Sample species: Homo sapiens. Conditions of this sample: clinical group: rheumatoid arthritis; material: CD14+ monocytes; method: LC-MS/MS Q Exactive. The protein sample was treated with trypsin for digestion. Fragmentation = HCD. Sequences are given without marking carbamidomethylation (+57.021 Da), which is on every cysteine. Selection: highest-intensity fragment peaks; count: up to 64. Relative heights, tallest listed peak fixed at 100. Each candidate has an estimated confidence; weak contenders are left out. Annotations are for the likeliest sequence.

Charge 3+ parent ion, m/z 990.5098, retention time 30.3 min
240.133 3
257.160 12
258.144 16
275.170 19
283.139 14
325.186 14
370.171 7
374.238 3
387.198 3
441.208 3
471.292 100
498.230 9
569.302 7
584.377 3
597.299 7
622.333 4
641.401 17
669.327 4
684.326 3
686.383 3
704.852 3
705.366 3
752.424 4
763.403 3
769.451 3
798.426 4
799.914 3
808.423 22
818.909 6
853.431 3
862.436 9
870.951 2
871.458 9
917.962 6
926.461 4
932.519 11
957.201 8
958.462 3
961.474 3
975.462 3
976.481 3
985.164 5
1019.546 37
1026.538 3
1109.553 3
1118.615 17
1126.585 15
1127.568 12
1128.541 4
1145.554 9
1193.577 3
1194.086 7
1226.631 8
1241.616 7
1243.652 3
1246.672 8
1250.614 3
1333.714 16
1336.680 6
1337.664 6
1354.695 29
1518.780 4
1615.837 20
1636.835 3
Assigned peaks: y2-H2O (257.16) | a3 (258.14) | y2 (275.17) | int(QPG) (283.14) | int(PVQ) (325.19) | int(PGQS) (370.17) | y3 (374.24) | y4 (471.29) | int(PGQSQ) (498.23) | b11-H2O 2+ (569.30) | y5 (584.38) | int(PGQSQV) (597.30) | y6 (641.40) | b7 (669.33) | y7-NH3 (752.42) | y7 (769.45) | y15-NH3 2+ (799.91) | y15 2+ (808.42) | b16 2+ (818.91) | b17-H2O 2+ (853.43) | b17 2+ (862.44) | b18-NH3 2+ (917.96) | b18 2+ (926.46) | y8 (932.52) | y9 (1019.55) | b10 (1026.54) | y10 (1118.62) | b23 2+ (1193.58) | b23 2+ M+1 (1194.09) | b12 (1226.63) | b24-NH3 2+ (1241.62) | y23 2+ (1243.65) | y11 (1246.67) | y12 (1333.71) | b13-H2O (1336.68) | b13-NH3 (1337.66) | b13 (1354.70) | y14 (1518.78) | y15 (1615.84) | b16 (1636.84)
Peptide: IDGPTGQKTKEAQPGQSQVSYQGLPVQK, 99%
Modified residues: none
Chemical formula: C128H209N37O44
Monoisotopic mass: 2968.5254 Da
Bond coverage: 17 of 27
From protein: Latent-transforming growth factor beta-binding protein 1 (LTBP1, Q14766)
Organism: Homo sapiens
Measured neutral mass: 2968.508 Da
Stretches of unproven order: I1-T5, G6-Q7, K8-K10, E11-A12, G15-Q16, Q27-K28